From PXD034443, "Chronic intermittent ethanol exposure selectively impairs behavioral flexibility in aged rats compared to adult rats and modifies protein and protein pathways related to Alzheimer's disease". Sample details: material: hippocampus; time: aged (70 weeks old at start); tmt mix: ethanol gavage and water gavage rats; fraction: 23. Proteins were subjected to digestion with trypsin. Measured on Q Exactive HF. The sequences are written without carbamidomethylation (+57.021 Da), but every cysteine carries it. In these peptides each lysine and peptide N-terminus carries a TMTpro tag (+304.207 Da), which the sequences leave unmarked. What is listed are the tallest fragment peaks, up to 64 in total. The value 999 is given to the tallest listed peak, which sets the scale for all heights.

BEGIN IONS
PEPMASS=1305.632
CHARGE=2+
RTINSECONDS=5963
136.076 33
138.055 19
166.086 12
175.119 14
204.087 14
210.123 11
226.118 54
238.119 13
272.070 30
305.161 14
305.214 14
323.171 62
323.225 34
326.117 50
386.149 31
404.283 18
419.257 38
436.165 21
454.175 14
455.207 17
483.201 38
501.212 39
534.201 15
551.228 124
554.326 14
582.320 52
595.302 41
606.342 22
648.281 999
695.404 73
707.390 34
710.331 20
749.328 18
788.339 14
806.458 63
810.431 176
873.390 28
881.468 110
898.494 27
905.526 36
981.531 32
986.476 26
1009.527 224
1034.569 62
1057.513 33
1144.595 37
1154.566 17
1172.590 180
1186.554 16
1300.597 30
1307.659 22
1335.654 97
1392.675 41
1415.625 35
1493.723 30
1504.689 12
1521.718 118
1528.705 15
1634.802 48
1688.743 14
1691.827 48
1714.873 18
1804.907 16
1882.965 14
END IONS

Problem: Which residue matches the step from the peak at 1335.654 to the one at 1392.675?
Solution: A gap of 57.021 fits glycine (G), residue mass 57.021.

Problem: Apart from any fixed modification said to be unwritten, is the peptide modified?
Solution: Nope.

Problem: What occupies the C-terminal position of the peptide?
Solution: F, phenylalanine.

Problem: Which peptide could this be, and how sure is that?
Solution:
* NYLDAQYYGEIGIGTPPQCF [99%]

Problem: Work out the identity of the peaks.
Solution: 166.086 -> y(1) +F | 326.117 -> y(2) +C | 454.175 -> y(3) +Q | 551.228 -> y(4) +P | 648.281 -> y(5) +P | 749.328 -> y(6) +T | 419.257 -> b(1) +N | 582.320 -> b(2) +Y | 695.404 -> b(3) +L | 810.431 -> b(4) +D | 881.468 -> b(5) +A | 1009.527 -> b(6) +Q | 1172.590 -> b(7) +Y | 1335.654 -> b(8) +Y | 1392.675 -> b(9) +G | 1521.718 -> b(10) +E | 1634.802 -> b(11) +I | 1691.827 -> b(12) +G | 1804.907 -> b(13) +I | 436.165 -> y(3)-H2O | 534.201 -> y(4)-NH3 | 788.339 -> y(7)-H2O | 1504.689 -> b(10)-NH3 | 554.326 -> a(2) | 981.531 -> a(6) | 1144.595 -> a(7) | 1307.659 -> a(8) | 1493.723 -> a(10) | 226.118 -> int. PQ | 323.171 -> int. PPQ | 386.149 -> int. PQC | 483.201 -> int. PPQC | 136.076 -> Y immonium | 305.214 -> whole tag

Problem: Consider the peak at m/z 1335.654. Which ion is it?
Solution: It is b(8) at m/z 1335.654: the first 8 residues (NYLDAQYY), charge 1+.

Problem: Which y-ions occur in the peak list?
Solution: y1, y2, y3, y4, y5 and y6.

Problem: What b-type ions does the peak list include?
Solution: b1, b2, b3, b4, b5, b6, b7, b8, b9, b10, b11, b12 and b13.

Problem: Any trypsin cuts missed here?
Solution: No missed cleavages.